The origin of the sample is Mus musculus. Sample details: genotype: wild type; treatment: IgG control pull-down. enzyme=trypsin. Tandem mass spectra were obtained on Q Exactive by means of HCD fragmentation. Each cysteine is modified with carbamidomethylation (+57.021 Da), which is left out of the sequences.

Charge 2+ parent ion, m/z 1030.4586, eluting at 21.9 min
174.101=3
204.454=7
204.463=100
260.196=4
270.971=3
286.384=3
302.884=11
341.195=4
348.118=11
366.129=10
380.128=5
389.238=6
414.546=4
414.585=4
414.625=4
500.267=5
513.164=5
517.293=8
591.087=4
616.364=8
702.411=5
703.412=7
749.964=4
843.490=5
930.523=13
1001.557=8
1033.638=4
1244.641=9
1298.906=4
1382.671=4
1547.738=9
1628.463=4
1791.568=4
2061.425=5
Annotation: 260.196 is y2 | 348.118 is b3-H2O | 366.129 is b3 | 389.238 is y3 | 500.267 is y4-NH3 | 513.164 is b4 | 517.293 is y4 | 616.364 is y5 | 843.490 is y8 | 930.523 is y9 | 1001.557 is y10 | 1244.641 is y12 | 1547.738 is y15
Proposed sequence: DSYM(ox)SSEDQASGGIVQELK
Certainty: 99%
Runners-up: none
Elemental formula: C84H134N22O36S
Bond coverage: 10 of 18
Measured neutral mass: 2058.903 Da